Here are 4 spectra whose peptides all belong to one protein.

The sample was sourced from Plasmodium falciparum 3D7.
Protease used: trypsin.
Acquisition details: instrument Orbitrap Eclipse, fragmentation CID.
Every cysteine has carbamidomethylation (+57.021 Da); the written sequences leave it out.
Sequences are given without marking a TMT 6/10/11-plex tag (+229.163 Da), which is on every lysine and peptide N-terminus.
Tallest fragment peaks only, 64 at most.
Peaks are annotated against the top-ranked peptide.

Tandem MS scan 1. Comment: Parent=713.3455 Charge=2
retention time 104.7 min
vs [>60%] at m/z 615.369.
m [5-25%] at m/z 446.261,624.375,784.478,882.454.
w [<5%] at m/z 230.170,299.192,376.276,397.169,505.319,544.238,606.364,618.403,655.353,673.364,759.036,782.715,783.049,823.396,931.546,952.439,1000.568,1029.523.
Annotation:
y1 +K 376.276
y2 +E 505.319
y3 +I 618.403
y5 +PS(ph) 882.454
y6 +F 1029.523
b1 +S(ph) 397.169
b2 +F 544.238
y5-H3PO4 784.478
y6-H3PO4 931.546
b2-H3PO4 446.261
b5-H3PO4 823.396
b6-H3PO4 952.439
intact tag 230.170
Candidate peptides: {"S(ph)FPS(ph)IEK": "99%"}

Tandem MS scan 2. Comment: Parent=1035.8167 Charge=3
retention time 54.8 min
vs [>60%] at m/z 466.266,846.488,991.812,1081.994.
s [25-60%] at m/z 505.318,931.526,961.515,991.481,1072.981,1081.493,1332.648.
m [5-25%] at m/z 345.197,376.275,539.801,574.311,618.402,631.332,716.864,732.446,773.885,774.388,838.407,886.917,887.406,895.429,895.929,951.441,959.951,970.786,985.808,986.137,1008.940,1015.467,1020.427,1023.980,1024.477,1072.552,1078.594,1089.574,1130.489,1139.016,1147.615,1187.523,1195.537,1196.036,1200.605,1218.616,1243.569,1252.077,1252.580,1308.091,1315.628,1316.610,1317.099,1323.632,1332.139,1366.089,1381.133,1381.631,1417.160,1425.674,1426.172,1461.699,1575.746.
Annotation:
y1 +K 376.275
y2 +E 505.318
y3 +I 618.402
y4 +N 732.446
y5 +N 846.488
y6 +D 961.515
y7 +Q 1089.574
y8 +E 1218.616
y9 +N 1332.648
y10 +E 1461.699
y11 +N 1575.746
y19^2 1381.133
b1 +D 345.197
b4 +KND 931.526
b4^2 466.266
b5 +F 1078.594
b5^2 539.801
b13^2 1008.940
b15^2 +QD 1130.489
y7-NH3 1072.552
y8-H2O 1200.605
y9-NH3 1315.628
y19-H3PO4^2 1332.139
b6-H3PO4 1147.615
b6-H3PO4^2 574.311
b7-H3PO4^2 631.332
b9-H3PO4^2 716.864
b10-H3PO4^2 773.885
b11-H3PO4^2 838.407
b12-H3PO4^2 895.429
b13-H3PO4^2 959.951
b14-H3PO4^2 1023.980
b15-H3PO4^2 1081.493
b17-H3PO4^2 1195.537
b18-H3PO4^2 1252.077
b19-H3PO4^2 1316.610
b10-H3PO4^2 iso1 774.388
b12-H3PO4^2 iso1 895.929
b14-H3PO4^2 iso1 1024.477
b15-H3PO4^2 iso1 1081.994
b17-H3PO4^2 iso1 1196.036
y19^2 iso1 1381.631
Candidate peptides: {"DKNDFS(ph)NGNNENEQDNNIEK": "99%"}

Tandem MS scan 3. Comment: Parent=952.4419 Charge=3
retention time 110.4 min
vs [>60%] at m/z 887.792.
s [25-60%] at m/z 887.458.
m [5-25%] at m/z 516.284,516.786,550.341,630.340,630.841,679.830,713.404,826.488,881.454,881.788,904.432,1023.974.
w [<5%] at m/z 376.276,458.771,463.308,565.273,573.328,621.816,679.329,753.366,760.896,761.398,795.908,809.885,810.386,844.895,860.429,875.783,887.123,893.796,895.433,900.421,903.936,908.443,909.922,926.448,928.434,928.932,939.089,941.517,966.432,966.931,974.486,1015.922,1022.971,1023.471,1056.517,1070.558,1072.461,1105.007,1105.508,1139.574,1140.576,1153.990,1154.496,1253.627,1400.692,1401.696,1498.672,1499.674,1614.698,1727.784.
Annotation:
y1 +K 376.276
y2 +S 463.308
y3 +S 550.341
y4 +Y 713.404
y5 +I 826.488
y6 +D 941.517
y7 +E 1070.558
y10 +FNS(ph) 1498.672
b5^2 565.273
b6^2 +I 621.816
b7^2 +D 679.329
b9^2 +FN 809.885
y8-H3PO4 1139.574
y9-H3PO4 1253.627
y10-H3PO4 1400.692
b4-H3PO4^2 458.771
b5-H3PO4^2 516.284
b7-H3PO4^2 630.340
b9-H3PO4^2 760.896
b12-H3PO4^2 966.432
b13-H3PO4^2 1022.971
b5-H3PO4^2 iso1 516.786
b7-H3PO4^2 iso1 630.841
b7^2 iso1 679.830
b9-H3PO4^2 iso1 761.398
b13-H3PO4^2 iso1 1023.471
b13-H3PO4^2 iso2 1023.974
y8-H3PO4 iso1 1140.576
Candidate peptides: {"EKMS(ph)DIDFNS(ph)EDIYSSK": "99%"}

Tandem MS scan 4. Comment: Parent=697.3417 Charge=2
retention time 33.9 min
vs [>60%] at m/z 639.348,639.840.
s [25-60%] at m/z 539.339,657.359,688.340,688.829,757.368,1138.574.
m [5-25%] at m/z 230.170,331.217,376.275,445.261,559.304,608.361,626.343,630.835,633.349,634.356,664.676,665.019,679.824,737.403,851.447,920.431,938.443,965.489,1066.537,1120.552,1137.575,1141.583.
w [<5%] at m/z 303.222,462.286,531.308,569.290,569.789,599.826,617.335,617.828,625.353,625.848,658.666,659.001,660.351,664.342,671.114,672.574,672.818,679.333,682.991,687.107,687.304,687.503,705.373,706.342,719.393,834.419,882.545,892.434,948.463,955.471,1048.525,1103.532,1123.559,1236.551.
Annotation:
y1 +K 376.275
y2 +Y 539.339
y3 +S(ph) 706.342
b1 +T 331.217
b2 +N 445.261
b3 +N 559.304
b4 +E 688.340
y3-H3PO4 608.361
y4-H3PO4 737.403
y5-H3PO4 851.447
y6-H3PO4 965.489
b5-H3PO4 757.368
b6-H3PO4 920.431
a1 303.222
a3 531.308
a4 660.351
parent-NH3^2 688.829
intact tag 230.170
Candidate peptides: {"TNNES(ph)YK": "99%"}

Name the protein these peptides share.
Chloroquine resistance marker protein (PF3D7_1343800, C0H5G6).